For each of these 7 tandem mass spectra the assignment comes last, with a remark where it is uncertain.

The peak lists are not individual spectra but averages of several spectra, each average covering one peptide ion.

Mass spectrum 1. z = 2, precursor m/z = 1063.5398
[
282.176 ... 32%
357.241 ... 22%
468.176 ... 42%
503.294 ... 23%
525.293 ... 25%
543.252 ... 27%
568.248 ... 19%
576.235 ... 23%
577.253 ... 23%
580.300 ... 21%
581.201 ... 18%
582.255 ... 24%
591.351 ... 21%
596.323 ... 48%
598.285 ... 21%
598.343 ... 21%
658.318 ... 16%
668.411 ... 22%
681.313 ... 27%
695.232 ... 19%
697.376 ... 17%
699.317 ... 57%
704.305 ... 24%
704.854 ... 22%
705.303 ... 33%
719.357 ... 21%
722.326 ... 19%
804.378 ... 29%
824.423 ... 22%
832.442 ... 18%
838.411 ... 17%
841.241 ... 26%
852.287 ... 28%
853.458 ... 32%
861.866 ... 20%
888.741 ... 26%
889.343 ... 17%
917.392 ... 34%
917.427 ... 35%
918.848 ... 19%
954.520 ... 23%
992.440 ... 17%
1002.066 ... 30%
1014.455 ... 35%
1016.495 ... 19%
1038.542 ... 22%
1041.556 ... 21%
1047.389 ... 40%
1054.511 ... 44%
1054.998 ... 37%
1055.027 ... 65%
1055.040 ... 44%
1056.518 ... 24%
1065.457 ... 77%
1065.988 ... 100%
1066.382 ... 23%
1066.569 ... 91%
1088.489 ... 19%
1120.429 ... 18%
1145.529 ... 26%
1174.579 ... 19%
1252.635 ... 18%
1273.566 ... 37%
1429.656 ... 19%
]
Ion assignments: 576.235 (y5), 704.305 (y6 +Q), 1088.489 (y10), 1145.529 (y11 +G), 1273.566 (y12 +Q), 1429.656 (y14 +GV), 282.176 (b3 +API), 596.323 (b6 +SNL), 697.376 (b7 +T), 853.458 (b9 +GV), 1038.542 (b11 +QG), 1054.511 (precursor-H2O++), 1055.027 (precursor-NH3++), 525.293 (internal-PISNL), 1054.998 (precursor-H2O++ isotope)
Sequences that fit:
  APISNLTGVQGAVN(+0.98)VQGEDQK (0.30)
  APISNLTGVQGAVNVQ(+0.98)GEDQK (0.30)
  APISNLTGVQGAVNVQGEDQ(+0.98)K (0.20)
  APISNLTGVQ(+0.98)GAVNVQGEDQK (0.05)
The doubt is over which residue is modified.

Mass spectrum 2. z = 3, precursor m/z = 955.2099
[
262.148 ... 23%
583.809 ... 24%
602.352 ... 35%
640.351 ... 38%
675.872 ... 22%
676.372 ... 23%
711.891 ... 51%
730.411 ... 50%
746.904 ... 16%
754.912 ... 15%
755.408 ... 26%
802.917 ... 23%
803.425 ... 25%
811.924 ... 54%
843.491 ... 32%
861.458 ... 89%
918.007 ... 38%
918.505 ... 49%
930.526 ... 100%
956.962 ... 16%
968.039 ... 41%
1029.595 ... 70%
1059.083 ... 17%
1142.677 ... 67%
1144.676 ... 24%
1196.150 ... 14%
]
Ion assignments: 262.148 (y2 +SR), 602.352 (y5 +QLV), 730.411 (y6 +Q), 843.491 (y7 +L), 930.526 (y8 +S), 1029.595 (y9 +V), 1142.677 (y10 +I), 583.809 (b11++), 640.351 (b12++ +L), 675.872 (b13++ +A), 754.912 (b15++ +AS), 811.924 (b16++ +N), 861.458 (b17++ +V), 918.007 (b18++ +I), 802.917 (b16-H2O++), 803.425 (b16-NH3++), 1059.083 (b21-NH3++), 676.372 (b13++ isotope), 755.408 (b15++ isotope), 918.505 (b18++ isotope)
Sequences that fit:
  AALPHHTIDPILAASNVIVSLQQLVSR (0.90)

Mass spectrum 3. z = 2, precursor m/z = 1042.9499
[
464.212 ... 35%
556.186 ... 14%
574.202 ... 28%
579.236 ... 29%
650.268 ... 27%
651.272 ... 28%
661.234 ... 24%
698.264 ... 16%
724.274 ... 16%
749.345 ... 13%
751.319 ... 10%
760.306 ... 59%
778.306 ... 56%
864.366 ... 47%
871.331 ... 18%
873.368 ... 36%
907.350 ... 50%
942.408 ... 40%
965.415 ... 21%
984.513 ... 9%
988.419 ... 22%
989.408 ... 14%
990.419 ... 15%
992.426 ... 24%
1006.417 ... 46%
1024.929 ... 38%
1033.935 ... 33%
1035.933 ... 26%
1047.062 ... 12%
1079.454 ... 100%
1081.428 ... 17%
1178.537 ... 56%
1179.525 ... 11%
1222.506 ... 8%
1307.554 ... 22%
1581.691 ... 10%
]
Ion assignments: 464.212 (y4), 579.236 (y5 +D), 650.268 (y6 +A), 749.345 (y7 +V), 864.366 (y8 +D), 965.415 (y9 +T), 1079.454 (y10 +N), 1178.537 (y11 +V), 1307.554 (y12 +E), 778.306 (b9), 907.350 (b10 +E), 1006.417 (b11 +V), 574.202 (b7-H2O), 661.234 (b8-H2O), 760.306 (b9-H2O), 988.419 (b11-H2O), 1033.935 (precursor-H2O++), 989.408 (b11-H2O isotope), 990.419 (b11-H2O 2nd isotope), 1179.525 (y11 isotope)
Sequences that fit:
  DSGTGSSSVEVNTDVADADMK (0.90)

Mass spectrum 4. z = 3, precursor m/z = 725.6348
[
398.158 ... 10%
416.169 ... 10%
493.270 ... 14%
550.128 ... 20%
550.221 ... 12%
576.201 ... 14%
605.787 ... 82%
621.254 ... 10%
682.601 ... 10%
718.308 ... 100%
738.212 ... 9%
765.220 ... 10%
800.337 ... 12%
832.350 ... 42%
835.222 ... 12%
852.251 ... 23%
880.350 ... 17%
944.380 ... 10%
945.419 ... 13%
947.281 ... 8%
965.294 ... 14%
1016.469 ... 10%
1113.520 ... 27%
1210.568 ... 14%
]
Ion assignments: 550.221 (y5), 621.254 (y6 +A), 718.308 (y7 +P), 832.350 (y8 +N), 1016.469 (y10 +AL), 1113.520 (y11 +P), 1210.568 (y12 +P), 605.787 (y12++), 800.337 (y15++ +C(+57.02)DN), 880.350 (y16++ +C(+57.02)), 944.380 (y17++ +Q), 416.169 (b4), 576.201 (b5 +C(+57.02)), 965.294 (b8 +C(+57.02)DN), 398.158 (b4-H2O), 947.281 (b8-H2O), 493.270 (internal-PPALN), 550.128 (internal-C(+57.02)C(+57.02)DN)
Sequences that fit:
  (+42.01)-ASSQC(+57.02)C(+57.02)DNPPALNPAC(+57.02)GEGK (0.99)

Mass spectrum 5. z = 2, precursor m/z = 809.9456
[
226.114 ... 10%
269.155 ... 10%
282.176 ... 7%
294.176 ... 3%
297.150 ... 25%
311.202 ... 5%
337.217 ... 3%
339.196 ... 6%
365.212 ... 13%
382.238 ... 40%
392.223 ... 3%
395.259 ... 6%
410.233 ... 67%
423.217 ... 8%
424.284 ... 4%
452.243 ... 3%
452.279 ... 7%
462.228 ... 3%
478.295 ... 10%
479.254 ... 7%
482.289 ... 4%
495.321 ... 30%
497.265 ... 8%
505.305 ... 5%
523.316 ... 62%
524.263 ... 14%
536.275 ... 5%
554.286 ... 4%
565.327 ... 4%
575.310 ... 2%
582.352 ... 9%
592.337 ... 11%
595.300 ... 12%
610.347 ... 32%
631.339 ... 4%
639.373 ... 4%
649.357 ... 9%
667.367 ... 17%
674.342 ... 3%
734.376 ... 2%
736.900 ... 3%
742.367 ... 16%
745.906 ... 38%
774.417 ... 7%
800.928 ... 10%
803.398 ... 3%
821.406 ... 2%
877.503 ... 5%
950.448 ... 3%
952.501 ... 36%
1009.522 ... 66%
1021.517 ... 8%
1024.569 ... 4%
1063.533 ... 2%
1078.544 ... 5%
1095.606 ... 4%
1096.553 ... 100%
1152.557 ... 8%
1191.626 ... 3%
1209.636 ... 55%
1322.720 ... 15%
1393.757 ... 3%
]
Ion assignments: 423.217 (y3 +FEK), 524.263 (y4 +T), 595.300 (y5 +A), 742.367 (y6 +F), 952.501 (y8 +PI), 1009.522 (y9 +G), 1096.553 (y10 +S), 1209.636 (y11 +L), 1322.720 (y12 +L), 1393.757 (y13 +A), 745.906 (y14++ +P), 774.417 (y15++ +G), 226.114 (b3 +AGP), 297.150 (b4 +A), 410.233 (b5 +L), 523.316 (b6 +L), 610.347 (b7 +S), 667.367 (b8 +G), 877.503 (b10 +PI), 1024.569 (b11 +F), 1095.606 (b12 +A), 1078.544 (y10-H2O), 1191.626 (y11-H2O), 736.900 (y14-H2O++), 392.223 (b5-H2O), 505.305 (b6-H2O), 592.337 (b7-H2O), 649.357 (b8-H2O), 269.155 (a4), 382.238 (a5), 495.321 (a6), 582.352 (a7), 639.373 (a8), 800.928 (precursor-H2O++), 282.176 (internal-PAL), 339.196 (internal-GPAL), 395.259 (internal-PALL), 482.289 (internal-PALLS)
Sequences that fit:
  AGPALLSGPIFATFEK (0.99)

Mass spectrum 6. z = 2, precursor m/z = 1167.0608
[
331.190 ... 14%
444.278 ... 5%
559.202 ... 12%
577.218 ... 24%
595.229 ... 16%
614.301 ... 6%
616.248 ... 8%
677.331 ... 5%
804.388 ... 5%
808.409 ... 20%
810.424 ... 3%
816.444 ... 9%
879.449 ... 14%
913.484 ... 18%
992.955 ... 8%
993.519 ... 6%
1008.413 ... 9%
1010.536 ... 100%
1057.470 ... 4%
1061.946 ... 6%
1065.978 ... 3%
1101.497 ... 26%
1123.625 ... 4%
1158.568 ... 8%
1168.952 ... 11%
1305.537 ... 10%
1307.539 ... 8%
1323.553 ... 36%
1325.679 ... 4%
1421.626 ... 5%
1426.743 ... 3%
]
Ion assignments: 331.190 (y3 +QAL), 444.278 (y4 +L), 816.444 (y8), 913.484 (y9 +P), 1010.536 (y10 +P), 1123.625 (y11 +L), 1325.679 (y13 +SD), 1426.743 (y14 +T), 595.229 (b6), 1008.413 (b10), 1323.553 (b13 +SDL), 993.519 (y10-NH3), 577.218 (b6-H2O), 1305.537 (b13-H2O), 614.301 (internal-PTSSLQ), 616.248 (internal-PSQTSD)
Sequences that fit:
  DSTGSFPSQTSDLPPPTSSLQAL (0.90)
Species: Zea mays

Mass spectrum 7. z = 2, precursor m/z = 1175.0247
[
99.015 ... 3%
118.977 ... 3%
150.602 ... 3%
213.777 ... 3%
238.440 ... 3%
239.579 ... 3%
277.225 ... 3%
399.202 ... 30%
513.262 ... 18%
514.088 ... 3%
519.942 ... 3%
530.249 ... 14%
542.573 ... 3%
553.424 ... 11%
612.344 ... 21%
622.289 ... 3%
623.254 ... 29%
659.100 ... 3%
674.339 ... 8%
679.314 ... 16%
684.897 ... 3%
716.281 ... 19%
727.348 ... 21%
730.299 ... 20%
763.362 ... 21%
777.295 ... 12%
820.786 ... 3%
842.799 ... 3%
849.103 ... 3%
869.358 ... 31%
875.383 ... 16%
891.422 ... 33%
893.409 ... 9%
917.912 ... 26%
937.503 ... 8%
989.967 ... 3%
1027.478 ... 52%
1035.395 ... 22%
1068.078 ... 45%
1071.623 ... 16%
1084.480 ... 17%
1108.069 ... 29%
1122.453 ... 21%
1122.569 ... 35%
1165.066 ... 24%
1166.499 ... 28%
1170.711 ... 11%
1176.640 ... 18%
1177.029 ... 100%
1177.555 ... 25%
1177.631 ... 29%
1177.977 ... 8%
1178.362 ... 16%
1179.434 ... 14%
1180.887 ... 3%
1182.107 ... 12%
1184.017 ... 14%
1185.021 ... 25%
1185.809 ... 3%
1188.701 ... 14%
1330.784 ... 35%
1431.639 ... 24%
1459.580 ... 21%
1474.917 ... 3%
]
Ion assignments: 399.202 (y3 +SHR), 530.249 (y4 +M), 1459.580 (y13), 730.299 (y13++), 869.358 (y15++ +DY), 513.262 (b5), 612.344 (b6 +V), 727.348 (b7 +D), 1027.478 (b9 +YH), 1084.480 (b10 +G), 1166.499 (precursor-NH3++)
Sequences that fit:
  AQAELVDYHGSGMSIMEMSHR (0.90)

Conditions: The biological material was derived from Zea mays. Tandem mass spectra were obtained by CID.